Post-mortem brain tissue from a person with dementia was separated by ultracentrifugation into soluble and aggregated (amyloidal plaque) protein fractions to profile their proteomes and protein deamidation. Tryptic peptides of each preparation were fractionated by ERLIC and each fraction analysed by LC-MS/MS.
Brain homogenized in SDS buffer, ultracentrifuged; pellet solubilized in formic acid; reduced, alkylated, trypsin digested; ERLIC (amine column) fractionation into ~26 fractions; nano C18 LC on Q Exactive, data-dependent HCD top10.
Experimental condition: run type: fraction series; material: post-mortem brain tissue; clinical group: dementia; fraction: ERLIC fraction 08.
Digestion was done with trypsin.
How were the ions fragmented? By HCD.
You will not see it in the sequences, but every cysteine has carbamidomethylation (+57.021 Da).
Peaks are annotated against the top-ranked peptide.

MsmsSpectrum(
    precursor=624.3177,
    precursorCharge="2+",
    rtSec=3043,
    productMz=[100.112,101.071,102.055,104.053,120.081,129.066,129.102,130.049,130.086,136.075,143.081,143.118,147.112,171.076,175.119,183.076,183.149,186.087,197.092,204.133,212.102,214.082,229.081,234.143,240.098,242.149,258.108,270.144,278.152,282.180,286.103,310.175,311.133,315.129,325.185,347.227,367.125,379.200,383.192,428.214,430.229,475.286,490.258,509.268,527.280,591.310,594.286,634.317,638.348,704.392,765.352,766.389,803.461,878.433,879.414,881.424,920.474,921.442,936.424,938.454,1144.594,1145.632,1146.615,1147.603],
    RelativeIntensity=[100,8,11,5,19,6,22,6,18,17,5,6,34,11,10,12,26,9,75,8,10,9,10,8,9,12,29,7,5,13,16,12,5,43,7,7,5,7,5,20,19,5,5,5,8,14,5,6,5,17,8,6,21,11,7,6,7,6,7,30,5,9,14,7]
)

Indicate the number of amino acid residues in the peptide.
It contains 11 residues.

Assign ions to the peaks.
ion	m/z
y1 +K	147.112
y3 +TV	347.227
y4 +Q	475.286
y5 +Y	638.348
y8 +GDQ	938.454
b2 +[Acetyl]-GP	197.092
b3 +L	310.175
y1-H2O	129.102
y1-NH3	130.086
a3	282.180
int(PLGD)	383.192
immonium Q	101.071
immonium Y	136.075

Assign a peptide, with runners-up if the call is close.
- [Acetyl]-GPLGDQYQTVK, 99%

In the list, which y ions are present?
y1, y3, y4, y5 and y8.

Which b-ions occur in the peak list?
b2 and b3.

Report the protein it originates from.
Laminin subunit beta-2 (LAMB2, P55268), residues 1704 to 1714.